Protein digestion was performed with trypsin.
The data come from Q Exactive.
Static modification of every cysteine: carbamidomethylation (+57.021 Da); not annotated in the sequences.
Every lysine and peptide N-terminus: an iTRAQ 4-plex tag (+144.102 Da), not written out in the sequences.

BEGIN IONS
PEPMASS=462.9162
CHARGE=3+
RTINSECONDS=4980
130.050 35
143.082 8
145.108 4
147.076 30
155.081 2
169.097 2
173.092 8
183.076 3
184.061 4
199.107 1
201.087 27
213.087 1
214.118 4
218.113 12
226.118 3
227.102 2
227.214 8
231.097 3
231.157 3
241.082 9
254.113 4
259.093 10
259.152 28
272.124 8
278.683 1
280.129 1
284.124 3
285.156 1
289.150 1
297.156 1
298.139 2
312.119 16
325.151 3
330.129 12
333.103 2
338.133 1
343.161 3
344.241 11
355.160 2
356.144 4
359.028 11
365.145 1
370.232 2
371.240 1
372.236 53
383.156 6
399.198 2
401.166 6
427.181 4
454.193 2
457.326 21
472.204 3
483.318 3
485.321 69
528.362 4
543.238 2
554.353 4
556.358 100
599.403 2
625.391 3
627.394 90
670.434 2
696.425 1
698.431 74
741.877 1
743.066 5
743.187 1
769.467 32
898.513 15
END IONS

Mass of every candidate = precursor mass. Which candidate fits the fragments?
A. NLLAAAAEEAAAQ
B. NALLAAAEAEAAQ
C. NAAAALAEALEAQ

A, namely NLLAAAAEEAAAQ. The b and y ions that match come to 11 for A, 9 for B and 3 for C.

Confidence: 99%
Fragment assignments: 147.076 y1, 218.113 y2, 289.150 y3, 259.152 b1, 372.236 b2, 485.321 b3, 556.358 b4, 627.394 b5, 698.431 b6, 769.467 b7, 898.513 b8, 130.050 y1-NH3, 201.087 y2-NH3, 272.124 y3-NH3, 343.161 y4-NH3, 472.204 y5-NH3, 231.157 a1, 344.241 a2, 457.326 a3, 528.362 a4, 599.403 a5, 670.434 a6, 143.082 internal AA, 214.118 internal AAA, 231.097 internal EE-CO, 241.082 internal EE-H2O, 259.093 internal EE, 285.156 internal AAAA, 312.119 internal AEE-H2O, 330.129 internal AEE, 401.166 internal AAEE, 145.108 cleaved tag